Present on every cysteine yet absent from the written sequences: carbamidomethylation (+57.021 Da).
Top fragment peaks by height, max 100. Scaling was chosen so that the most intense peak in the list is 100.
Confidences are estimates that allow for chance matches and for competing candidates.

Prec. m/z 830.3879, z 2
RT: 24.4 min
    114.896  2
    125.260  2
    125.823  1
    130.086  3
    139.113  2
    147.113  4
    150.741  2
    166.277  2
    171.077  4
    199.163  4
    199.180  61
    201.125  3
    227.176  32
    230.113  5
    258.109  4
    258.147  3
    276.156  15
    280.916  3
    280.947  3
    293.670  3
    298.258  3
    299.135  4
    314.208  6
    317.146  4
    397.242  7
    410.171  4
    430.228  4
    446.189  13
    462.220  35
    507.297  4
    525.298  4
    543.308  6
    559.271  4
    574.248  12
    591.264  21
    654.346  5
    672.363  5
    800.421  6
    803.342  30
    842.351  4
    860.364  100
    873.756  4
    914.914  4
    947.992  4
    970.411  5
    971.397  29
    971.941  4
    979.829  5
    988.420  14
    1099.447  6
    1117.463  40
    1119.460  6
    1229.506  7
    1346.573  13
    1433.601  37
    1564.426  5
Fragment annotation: {"y1": 147.113, "y2": 276.156, "y4": 462.220, "y5": 591.264, "y7": 803.342, "y8": 860.364, "y9": 988.420, "y10": 1117.463, "y12": 1346.573, "y13": 1433.601, "b2": 227.176, "b3": 314.208, "b5": 543.308, "b6": 672.363, "b7": 800.421, "y1-NH3": 130.086, "y2-H2O": 258.147, "y8-H2O": 842.351, "y9-H2O": 970.411, "y9-NH3": 971.397, "y10-H2O": 1099.447, "b4-H2O": 397.242, "b5-H2O": 525.298, "b6-H2O": 654.346, "a2": 199.180, "IS internal": 201.125, "TQ internal": 230.113, "QE internal": 258.109, "STQ-H2O internal": 299.135, "STQ internal": 317.146, "ISTQ internal": 430.228, "STQE internal": 446.189}
Sequence: IISTQEQGPDEGEEK
How sure: secure, 99%
Modifications: none
Monoisotopic mass: 1658.7635 Da
Precursor error: -1.4 ppm
Intensity explained: 85%
Bonds covered: 10 of 14
Source protein: Amyloid beta precursor protein binding family B member 1 (APBB1, O00213)
Residues: 138-152
Order not shown by the fragments: T4-Q5, P9-D10, G12-E13

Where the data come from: The sample originates from Homo sapiens. Fragmented by HCD.